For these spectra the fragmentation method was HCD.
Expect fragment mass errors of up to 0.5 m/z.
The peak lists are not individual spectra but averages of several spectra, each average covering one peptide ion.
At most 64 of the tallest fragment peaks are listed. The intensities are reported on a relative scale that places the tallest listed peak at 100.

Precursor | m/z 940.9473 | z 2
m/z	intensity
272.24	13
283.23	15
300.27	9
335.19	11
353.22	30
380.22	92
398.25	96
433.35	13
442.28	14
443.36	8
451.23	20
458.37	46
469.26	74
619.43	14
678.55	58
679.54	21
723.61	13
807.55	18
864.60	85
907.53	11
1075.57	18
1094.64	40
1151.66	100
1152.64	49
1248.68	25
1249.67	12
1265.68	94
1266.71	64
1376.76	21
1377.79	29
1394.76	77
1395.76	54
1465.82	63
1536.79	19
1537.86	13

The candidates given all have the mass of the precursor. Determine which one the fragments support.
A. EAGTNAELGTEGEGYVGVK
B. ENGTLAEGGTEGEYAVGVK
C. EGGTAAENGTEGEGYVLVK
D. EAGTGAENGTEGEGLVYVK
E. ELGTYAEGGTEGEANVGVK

Answer C: EGGTAAENGTEGEGYVLVK.

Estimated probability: 99%
Peak identities:
398.25  b5-18
458.37  y4
469.26  b6-18
678.55  y6
679.54  y6+i
807.55  y7
864.60  y8
1094.64  y10
1151.66  y11
1152.64  y11+i
1248.68  y12-17
1249.67  y12-17+i
1265.68  y12
1266.71  y12+i
1376.76  y13-18
1377.79  y13-17
1394.76  y13
1395.76  y13+i
1465.82  y14
1536.79  y15
1537.86  y15+i